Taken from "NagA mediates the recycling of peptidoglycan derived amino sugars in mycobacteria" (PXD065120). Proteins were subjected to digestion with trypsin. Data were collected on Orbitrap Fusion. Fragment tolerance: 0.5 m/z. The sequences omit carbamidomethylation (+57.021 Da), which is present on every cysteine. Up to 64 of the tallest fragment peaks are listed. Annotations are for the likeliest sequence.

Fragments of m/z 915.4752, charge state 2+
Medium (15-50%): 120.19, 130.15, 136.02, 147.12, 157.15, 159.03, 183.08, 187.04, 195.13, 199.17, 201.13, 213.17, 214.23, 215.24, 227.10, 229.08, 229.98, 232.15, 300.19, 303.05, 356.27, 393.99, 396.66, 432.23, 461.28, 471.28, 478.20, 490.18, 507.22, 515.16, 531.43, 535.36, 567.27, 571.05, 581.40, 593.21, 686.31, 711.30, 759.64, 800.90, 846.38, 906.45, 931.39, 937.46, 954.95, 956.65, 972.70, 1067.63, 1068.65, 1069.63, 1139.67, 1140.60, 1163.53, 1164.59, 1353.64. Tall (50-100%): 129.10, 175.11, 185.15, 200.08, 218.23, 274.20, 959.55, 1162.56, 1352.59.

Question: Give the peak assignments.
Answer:
| m/z | ion |
|---|---|
| 147.12 | y1 +K |
| 218.23 | y2 +A |
| 478.20 | y4 +FL |
| 593.21 | y5 +D |
| 759.64 | b6 |
| 846.38 | b7 +S |
| 959.55 | b8 +I |
| 1352.59 | b11 +YDD |
| 200.08 | y2-H2O |
| 461.28 | y4-NH3 |
| 129.10 | a1 |
| 906.45 | prec-H2O²⁺ |
| 120.19 | imm(F) |
| 136.02 | imm(Y) |
| 1353.64 | b11 M+1 |

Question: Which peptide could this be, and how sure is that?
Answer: RFIVNESIYDDFLAK
Confidence: 0.99

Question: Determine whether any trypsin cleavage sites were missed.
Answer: Cleavage was missed after R1, for a total of 1.